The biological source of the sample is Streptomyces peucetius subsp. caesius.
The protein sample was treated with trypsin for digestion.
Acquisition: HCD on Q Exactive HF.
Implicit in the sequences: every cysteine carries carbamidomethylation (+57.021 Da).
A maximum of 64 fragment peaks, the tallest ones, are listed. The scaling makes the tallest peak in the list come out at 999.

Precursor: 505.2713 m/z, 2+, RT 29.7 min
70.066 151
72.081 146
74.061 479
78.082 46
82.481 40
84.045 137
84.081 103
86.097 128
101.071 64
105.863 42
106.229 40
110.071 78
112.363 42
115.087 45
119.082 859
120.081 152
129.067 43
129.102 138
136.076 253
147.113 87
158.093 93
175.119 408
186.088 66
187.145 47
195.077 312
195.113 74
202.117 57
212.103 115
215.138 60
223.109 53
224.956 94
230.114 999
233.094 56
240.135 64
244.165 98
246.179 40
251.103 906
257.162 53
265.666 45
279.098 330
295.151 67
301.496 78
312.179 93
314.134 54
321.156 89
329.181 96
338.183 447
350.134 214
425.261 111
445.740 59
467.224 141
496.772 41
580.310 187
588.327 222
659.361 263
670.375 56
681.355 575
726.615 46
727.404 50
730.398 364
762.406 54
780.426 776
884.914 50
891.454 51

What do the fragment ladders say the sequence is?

For the precursor at m/z 505.2713 in charge state 2+, the neutral mass is 1008.528 Da.

Series: y; read from: C-terminus; start: water plus a proton (19.018):
y1 175.119: +156.101 = R
y2 338.183: +163.064 = Y
y3 467.224: +129.041 = E
y4 580.310: +113.086 = L/I
y5 681.355: +101.045 = T
y6 780.426: +99.071 = V
From the final y ion to the full peptide (MH+): 229.11 = a gap, perhaps Q + T

b-ion series, N-terminus onward, starting at 1.007 (a proton):
b2 230.114: +229.107 = a gap, perhaps Q + T
b3 329.181: +99.067 = V

So far the sequence reads [229.107 Da]VTLEYR, with masses in place of the unread parts. Mass does not tell L from I, so L stands for either.

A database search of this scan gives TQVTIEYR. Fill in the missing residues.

Gap 229.107 -> TQ (229.106)
Total: 1008.524 Da calculated, 1008.528 Da from the precursor.

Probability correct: 0.99
Peak assignments:
* 230.114 = b2
* 780.426 = y6
* 681.355 = y5
* 74.061 = a1
* 338.183 = y2
* 175.119 = y1
* 136.076 = immonium Y
* 580.310 = y4
* 72.081 = immonium V
* 467.224 = y3
* 84.045 = immonium E-H2O
* 86.097 = immonium L/I
* 212.103 = b2-H2O
* 329.181 = b3
* 158.093 = y1-NH3
* 321.156 = y2-NH3
* 101.071 = immonium Q
* 215.138 = internal TI
* 445.740 = y7-H2O²⁺
* 202.117 = a2
* 891.454 = y7-NH3
* 187.145 = internal TI-CO